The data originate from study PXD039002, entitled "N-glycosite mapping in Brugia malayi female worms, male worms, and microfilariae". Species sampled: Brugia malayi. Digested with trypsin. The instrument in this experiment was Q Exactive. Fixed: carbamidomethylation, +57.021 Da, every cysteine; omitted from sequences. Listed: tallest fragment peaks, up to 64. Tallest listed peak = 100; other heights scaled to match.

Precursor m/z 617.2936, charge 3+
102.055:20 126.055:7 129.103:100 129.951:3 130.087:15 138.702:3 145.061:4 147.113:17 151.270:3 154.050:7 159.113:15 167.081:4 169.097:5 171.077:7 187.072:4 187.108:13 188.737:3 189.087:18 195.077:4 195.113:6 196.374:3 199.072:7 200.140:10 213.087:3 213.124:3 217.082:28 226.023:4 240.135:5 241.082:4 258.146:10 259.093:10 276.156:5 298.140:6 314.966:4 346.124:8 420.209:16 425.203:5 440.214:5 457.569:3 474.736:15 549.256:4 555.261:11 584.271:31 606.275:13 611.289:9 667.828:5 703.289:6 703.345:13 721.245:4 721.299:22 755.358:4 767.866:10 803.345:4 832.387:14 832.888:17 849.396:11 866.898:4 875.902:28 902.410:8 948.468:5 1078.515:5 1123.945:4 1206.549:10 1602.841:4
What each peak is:
* 147.113 = y1
* 276.156 = y2
* 420.209 = y4
* 549.256 = y5
* 606.275 = y6
* 721.299 = y7
* 849.396 = y8
* 425.203 = y8^2
* 948.468 = y9
* 474.736 = y9^2
* 1206.549 = y11
* 667.828 = y12^2
* 703.345 = y13^2
* 767.866 = y14^2
* 832.387 = y15^2
* 555.261 = y15^3
* 875.902 = y16^2
* 584.271 = y16^3
* 187.108 = b2
* 902.410 = b8
* 129.103 = y1-H2O
* 130.087 = y1-NH3
* 258.146 = y2-H2O
* 703.289 = y7-H2O
* 866.898 = y16-H2O^2
* 169.097 = b2-H2O
* 298.140 = b3-H2O
* 755.358 = b7-H2O
* 159.113 = a2
* 611.289 = prec-H2O^3
* 145.061 = internal GS
* 187.072 = internal GE
* 189.087 = internal SE-CO
* 199.072 = internal SE-H2O
* 200.140 = internal AK
* 217.082 = internal SE
* 241.082 = internal EE-H2O
* 259.093 = internal EE
* 346.124 = internal SEE
* 102.055 = immonium E
* 832.888 = y15^2 iso1
Candidate: VSEEAKEEVKDGEGSEK - 99%
PTMs: none | Monoisotopic mass: 1848.8589 Da | Explained intensity: 85% | Source protein: Bm10410 (Bm10410, A0A0K0IN56) | Location: 272-288